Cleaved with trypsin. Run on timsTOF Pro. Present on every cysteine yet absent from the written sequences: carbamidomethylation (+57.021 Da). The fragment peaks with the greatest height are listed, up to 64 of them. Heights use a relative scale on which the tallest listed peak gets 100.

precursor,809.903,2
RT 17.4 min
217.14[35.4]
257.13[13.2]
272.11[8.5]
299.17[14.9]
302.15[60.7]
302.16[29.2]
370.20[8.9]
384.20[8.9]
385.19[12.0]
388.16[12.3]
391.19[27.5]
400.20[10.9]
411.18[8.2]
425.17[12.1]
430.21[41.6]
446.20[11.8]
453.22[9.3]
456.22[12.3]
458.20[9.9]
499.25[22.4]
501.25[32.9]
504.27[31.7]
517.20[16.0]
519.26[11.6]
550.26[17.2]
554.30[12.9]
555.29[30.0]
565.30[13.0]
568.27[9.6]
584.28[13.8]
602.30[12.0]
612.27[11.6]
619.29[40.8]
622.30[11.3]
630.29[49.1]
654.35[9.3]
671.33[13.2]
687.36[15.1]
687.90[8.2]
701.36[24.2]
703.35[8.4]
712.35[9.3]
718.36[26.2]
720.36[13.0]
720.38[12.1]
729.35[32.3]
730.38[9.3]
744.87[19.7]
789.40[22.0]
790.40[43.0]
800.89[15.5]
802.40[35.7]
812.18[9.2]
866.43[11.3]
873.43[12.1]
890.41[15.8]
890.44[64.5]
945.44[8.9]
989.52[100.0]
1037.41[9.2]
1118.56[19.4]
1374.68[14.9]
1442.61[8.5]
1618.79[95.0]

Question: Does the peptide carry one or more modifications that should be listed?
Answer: No, none to report.

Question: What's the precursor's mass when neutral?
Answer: 1617.791 Da, calculated as (m/z − 1.00728) × 2.

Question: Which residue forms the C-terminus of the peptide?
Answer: The residue is lysine (K).

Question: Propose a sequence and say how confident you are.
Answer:
* MLGGAAEVTAVDLDEK 0.99

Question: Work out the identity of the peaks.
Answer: 391.19: y3 | 504.27: y4 | 619.29: y5 | 718.36: y6 | 789.40: y7 | 890.44: y8 | 989.52: y9 | 1118.56: y10 | 1374.68: y14 | 302.15: b3 | 430.21: b5 | 501.25: b6 | 630.29: b7 | 729.35: b8 | 873.43: y8-NH3 | 622.30: y12-NH3++ | 612.27: b7-H2O | 217.14: a2 | 602.30: a7 | 800.89: precursor-H2O++ | 1618.79: precursor | 299.17: int. LGGA

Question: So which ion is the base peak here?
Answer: The peak at m/z 989.52 is assigned to y9, which represents the last 9 residues (VTAVDLDEK), charge 1+.

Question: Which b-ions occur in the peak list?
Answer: b3, b5, b6, b7 and b8.